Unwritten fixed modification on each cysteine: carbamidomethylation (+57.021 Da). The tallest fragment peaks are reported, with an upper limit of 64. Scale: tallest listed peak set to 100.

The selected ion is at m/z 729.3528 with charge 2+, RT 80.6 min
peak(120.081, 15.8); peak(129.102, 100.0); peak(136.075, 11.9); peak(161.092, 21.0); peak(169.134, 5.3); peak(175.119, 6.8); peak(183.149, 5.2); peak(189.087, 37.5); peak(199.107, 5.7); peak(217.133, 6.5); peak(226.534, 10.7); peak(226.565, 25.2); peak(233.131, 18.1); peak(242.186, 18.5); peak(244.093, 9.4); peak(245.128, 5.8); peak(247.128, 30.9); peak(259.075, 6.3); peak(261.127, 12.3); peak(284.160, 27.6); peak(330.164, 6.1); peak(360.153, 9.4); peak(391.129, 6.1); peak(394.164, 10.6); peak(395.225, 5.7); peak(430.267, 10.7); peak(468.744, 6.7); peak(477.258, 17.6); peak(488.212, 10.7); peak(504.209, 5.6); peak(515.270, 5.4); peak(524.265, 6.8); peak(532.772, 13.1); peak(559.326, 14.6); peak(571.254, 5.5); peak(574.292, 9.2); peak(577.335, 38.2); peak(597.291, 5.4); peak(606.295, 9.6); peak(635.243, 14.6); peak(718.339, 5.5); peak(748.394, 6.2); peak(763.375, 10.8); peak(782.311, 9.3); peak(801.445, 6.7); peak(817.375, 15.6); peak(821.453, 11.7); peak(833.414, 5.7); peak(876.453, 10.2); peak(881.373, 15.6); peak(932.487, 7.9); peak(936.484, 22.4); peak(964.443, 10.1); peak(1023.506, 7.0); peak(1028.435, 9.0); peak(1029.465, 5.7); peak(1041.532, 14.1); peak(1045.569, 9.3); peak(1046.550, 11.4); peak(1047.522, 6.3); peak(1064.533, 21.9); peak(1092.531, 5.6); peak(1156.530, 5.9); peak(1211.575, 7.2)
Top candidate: TSIKFPFDQM[+15.9949]LD, probability 0.99
Elemental formula: C66H100N14O21S
Error: +0.2 ppm
Bond coverage: 8 of 11
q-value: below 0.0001
Protein match: ABC-type dipeptide transport system, periplasmic component (Ferpe_1462, H9UDD8)
Position in protein: 577-588
Measured neutral mass: 1456.691 Da
Peptide ends: one end was not made by the enzyme
Order not fixed by the main ion series: T1-S2, P6-F7, L11-D12
Labelled peaks: [(120.081, "imm. F"), (161.092, "a2"), (189.087, "b2"), (217.133, "int FP-28"), (233.131, "int M[+15.9949]L-28"), (242.186, "int IK"), (244.093, "int DQ"), (245.128, "int FP"), (247.128, "y2"), (261.127, "int M[+15.9949]L"), (284.160, "b3-18"), (330.164, "y3-64"), (360.153, "int PFD"), (391.129, "int DQM[+15.9949]"), (394.164, "y3"), (430.267, "b4"), (468.744, "b8^2"), (488.212, "int PFDQ"), (504.209, "y4-18"), (524.265, "b9-17^2"), (532.772, "b9^2"), (559.326, "b5-18"), (577.335, "b5"), (597.291, "b10-18^2"), (606.295, "b10^2"), (817.375, "y7-64"), (821.453, "b7"), (881.373, "y7"), (936.484, "b8"), (964.443, "y8-64"), (1028.435, "y8"), (1047.522, "b9-17"), (1064.533, "b9"), (1092.531, "y9-64"), (1156.530, "y9"), (1211.575, "b10")]

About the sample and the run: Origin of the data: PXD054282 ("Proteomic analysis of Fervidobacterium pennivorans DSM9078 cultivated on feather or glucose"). The material is from Fervidobacterium pennivorans DSM 9078. Recorded for this sample: strain: DSM 9078; genome: CP003260. Digestion was done with trypsin. Which instrument? Orbitrap Exploris 480.